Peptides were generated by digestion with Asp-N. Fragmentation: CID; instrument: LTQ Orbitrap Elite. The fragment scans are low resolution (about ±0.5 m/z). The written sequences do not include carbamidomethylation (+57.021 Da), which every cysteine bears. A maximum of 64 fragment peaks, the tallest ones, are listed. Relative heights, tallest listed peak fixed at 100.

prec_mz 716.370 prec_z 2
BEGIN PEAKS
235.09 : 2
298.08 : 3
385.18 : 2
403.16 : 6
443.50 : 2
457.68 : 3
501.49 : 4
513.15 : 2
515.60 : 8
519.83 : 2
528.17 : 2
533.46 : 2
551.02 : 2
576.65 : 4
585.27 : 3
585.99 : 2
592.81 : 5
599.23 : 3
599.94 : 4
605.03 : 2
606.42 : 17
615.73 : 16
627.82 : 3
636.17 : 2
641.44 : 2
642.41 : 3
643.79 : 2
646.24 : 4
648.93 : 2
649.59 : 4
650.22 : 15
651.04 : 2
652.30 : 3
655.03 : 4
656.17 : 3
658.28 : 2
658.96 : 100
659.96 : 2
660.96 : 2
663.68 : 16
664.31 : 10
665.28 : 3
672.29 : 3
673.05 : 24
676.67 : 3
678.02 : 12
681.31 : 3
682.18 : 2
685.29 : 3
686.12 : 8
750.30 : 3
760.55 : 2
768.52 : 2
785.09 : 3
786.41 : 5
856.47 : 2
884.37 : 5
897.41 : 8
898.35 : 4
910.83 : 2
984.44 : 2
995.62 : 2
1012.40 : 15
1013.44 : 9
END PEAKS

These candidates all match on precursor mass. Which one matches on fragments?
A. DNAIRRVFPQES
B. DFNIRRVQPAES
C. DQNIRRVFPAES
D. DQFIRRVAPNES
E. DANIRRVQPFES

The answer is B.

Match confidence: confident, 99%
Fragment ions: 658.96 y11++, 1012.40 b8-NH3, 664.31 b11++, 1013.44 b8-NH3 13C, 403.16 y4, 884.37 b7-NH3, 786.41 y7, 646.24 b5, 513.15 y5-H2O, 385.18 y4-H2O